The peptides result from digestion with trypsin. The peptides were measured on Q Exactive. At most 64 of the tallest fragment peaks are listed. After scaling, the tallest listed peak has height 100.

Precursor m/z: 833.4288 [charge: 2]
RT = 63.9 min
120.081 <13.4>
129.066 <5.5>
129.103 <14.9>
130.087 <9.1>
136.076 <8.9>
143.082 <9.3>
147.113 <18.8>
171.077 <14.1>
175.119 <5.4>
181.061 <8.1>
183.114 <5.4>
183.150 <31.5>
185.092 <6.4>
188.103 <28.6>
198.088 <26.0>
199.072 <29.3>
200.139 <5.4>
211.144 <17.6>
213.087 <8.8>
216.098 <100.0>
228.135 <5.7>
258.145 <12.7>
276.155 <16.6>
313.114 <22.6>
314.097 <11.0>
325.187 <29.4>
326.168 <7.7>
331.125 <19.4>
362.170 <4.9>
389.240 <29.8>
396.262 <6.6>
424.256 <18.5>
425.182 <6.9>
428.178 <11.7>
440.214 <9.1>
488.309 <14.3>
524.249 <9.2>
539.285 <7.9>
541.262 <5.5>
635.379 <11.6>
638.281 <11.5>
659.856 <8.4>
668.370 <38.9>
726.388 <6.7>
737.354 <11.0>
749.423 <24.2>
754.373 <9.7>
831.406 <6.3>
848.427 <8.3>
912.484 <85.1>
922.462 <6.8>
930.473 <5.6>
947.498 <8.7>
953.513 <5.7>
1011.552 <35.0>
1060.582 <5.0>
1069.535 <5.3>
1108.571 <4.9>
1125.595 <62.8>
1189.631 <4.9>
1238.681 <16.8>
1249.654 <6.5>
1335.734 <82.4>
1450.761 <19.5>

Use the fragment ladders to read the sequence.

From precursor m/z 833.4288 and charge 2+, the neutral mass comes to 1664.843 Da.

y ladder, read from the C-terminal end, beginning with water plus a proton (19.018):
y1 147.113: +128.095 = K
y2 276.155: +129.042 = E
y3 389.240: +113.085 = L/I
y4 488.309: +99.069 = V
y5 635.379: +147.070 = F
y6 749.423: +114.044 = N
y7 912.484: +163.061 = Y
y8 1011.552: +99.068 = V
y9 1125.595: +114.043 = N
y10 1238.681: +113.086 = L/I
y11 1335.734: +97.053 = P
y12 1450.761: +115.027 = D
What is left from the last y ion to MH+: 215.09 = tentatively N + T, or Q + S, order unknown

The b series goes from the N-terminus, and its starting value is a proton (1.007):
b2 216.098: +215.091 = tentatively N + T, or Q + S, order unknown
b3 331.125: +115.027 = D
b4 428.178: +97.053 = P
b5 541.262: +113.084 = L/I
b7 754.373: +213.111 = tentatively G + R, or N + V, order unknown

These steps get as far as [gap 215.091]DPLNVYNFVLEK, leaving the gaps open. Mass does not tell L from I, so L stands for either.

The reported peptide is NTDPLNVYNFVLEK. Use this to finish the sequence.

- NT: calculated 215.091, observed 215.091
Total: 1664.841 Da calculated, 1664.843 Da from the precursor.

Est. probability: 0.99
Fragment annotation: 120.081 immonium F, 129.103 y1-H2O, 130.087 y1-NH3, 136.076 immonium Y, 147.113 y1, 183.150 internal PL-CO, 185.092 internal DP-CO, 188.103 a2, 198.088 b2-H2O, 199.072 b2-NH3, 200.139 internal LN-CO, 211.144 internal PL, 213.087 internal DP, 216.098 b2, 228.135 internal LN, 258.145 y2-H2O, 276.155 y2, 313.114 b3-H2O, 314.097 b3-NH3, 325.187 internal PLN, 326.168 internal DPL, 331.125 b3, 389.240 y3, 424.256 internal PLNV, 425.182 internal YNF, 428.178 b4, 440.214 internal DPLN, 488.309 y4, 524.249 internal VYNF, 541.262 b5, 635.379 y5, 638.281 b6-NH3, 659.856 y11-NH3(2+), 668.370 y11(2+), 726.388 a7, 737.354 b7-NH3, 749.423 y6, 754.373 b7, 912.484 y7, 1011.552 y8, 1108.571 y9-NH3, 1125.595 y9, 1238.681 y10, 1335.734 y11, 1450.761 y12